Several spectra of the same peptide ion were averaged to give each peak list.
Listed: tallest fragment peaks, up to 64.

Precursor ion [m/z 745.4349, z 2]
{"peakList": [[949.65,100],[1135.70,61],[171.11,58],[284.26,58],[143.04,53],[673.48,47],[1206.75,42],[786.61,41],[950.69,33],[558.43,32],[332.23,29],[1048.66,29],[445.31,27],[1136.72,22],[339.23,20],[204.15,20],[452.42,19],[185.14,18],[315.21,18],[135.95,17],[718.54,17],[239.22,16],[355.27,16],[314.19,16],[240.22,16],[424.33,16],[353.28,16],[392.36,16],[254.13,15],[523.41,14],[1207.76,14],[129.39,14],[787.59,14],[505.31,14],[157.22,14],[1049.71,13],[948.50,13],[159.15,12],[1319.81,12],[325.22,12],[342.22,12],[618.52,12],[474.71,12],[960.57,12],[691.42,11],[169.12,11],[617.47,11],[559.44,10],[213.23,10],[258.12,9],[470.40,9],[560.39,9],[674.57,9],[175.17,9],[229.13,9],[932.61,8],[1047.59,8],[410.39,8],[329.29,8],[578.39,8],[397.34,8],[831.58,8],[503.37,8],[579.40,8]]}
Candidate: AVLASVYIDLLQGK (99%)
Mods: none
Chemical formula: C69H116N16O20
Monoisotopic mass: 1488.8552 Da
Cleavages seen: 11 of 13
Residues the ladder does not order: A1-V2, G13-K14
Matched peaks: a2 at 143.04; b2 at 171.11; y2 at 204.15; b3 at 284.26; y3-H2O at 314.19; y3-NH3 at 315.21; y3 at 332.23; b4 at 355.27; b5-H2O at 424.33; y4 at 445.31; b6-H2O at 523.41; y5 at 558.43; y5 isotope at 559.44; y6 at 673.48; y6 isotope at 674.57; y7 at 786.61; y7 isotope at 787.59; b9 at 932.61; y8 at 949.65; y8 isotope at 950.69; y9 at 1048.66; y9 isotope at 1049.71; y10 at 1135.70; y10 isotope at 1136.72; y11 at 1206.75; y11 isotope at 1207.76; y12 at 1319.81

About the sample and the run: The sample was sourced from Zea mays. The data were collected using HCD fragmentation. Fragment m/z values are accurate only to about 0.5.